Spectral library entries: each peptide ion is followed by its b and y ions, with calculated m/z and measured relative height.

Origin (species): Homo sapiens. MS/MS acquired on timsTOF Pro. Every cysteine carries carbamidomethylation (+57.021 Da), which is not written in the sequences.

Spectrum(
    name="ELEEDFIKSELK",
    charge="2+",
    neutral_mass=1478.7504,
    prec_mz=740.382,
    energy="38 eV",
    mz_values=[243.134, 260.197, 372.177, 389.239, 476.271, 501.219, 604.366, 616.246, 717.451, 763.314, 864.519, 876.399, 979.546, 1004.494, 1091.526, 1108.589, 1220.568, 1237.631],
    intensity_values=[3936, 3245, 3618, 2659, 4043, 3457, 10000, 1117, 3352, 2820, 3191, 3032, 3564, 1968, 4414, 1437, 1064, 2874],
    assignment=["b2", "y2", "b3", "y3", "y4", "b4", "y5", "b5", "y6", "b6", "y7", "b7", "y8", "b8", "b9", "y9", "b10", "y10"]
)

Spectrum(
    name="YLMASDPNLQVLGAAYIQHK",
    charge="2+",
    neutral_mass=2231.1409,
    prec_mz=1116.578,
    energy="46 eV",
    mz_values=[277.155, 408.195, 412.230, 479.232, 525.314, 566.264, 681.291, 688.378, 759.415, 830.452, 887.473, 892.387, 1000.557, 1005.471, 1099.626, 1227.684, 1232.598, 1551.864],
    intensity_values=[10000, 7700, 9424, 4712, 5747, 2529, 9312, 5059, 2529, 1265, 4368, 4368, 5747, 1609, 2644, 3333, 3103, 2644],
    assignment=["b2", "b3", "y3", "b4", "y4", "b5", "b6", "y5", "y6", "y7", "y8", "b8", "y9", "b9", "y10", "y11", "b11", "y14"]
)

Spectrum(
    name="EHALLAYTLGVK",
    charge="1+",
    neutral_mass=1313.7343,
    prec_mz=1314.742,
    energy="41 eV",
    mz_values=[267.109, 338.146, 416.287, 451.230, 517.334, 564.314, 635.351, 680.398, 751.435, 1012.546],
    intensity_values=[10000, 3140, 5347, 6045, 6045, 1279, 1395, 4187, 1163, 5581],
    assignment=["b2", "b3", "y4", "b4", "y5", "b5", "b6", "y6", "y7", "b9"]
)

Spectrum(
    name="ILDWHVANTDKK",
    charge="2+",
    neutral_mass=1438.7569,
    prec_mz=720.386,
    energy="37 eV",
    mz_values=[227.175, 275.208, 342.202, 390.235, 491.282, 528.282, 605.325, 665.341, 676.362, 764.409, 775.431, 835.446, 912.490, 1050.537, 1098.569, 1165.564, 1213.596],
    intensity_values=[3362, 2905, 3777, 2075, 1038, 1536, 3528, 6060, 10000, 6143, 8589, 2864, 6724, 457, 3237, 1660, 830],
    assignment=["b2", "y2", "b3", "y3", "y4", "b4", "y5", "b5", "y6", "b6", "y7", "b7", "y8", "b9", "y9", "b10", "y10"]
)

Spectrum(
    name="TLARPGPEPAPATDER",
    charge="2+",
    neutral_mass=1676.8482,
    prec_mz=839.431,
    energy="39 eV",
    mz_values=[215.139, 304.162, 442.277, 688.326, 822.447, 856.416, 1236.585],
    intensity_values=[5864, 3794, 10000, 8105, 8794, 8447, 8276],
    assignment=["b2", "y2", "b4", "y6", "b8", "y8", "y12"]
)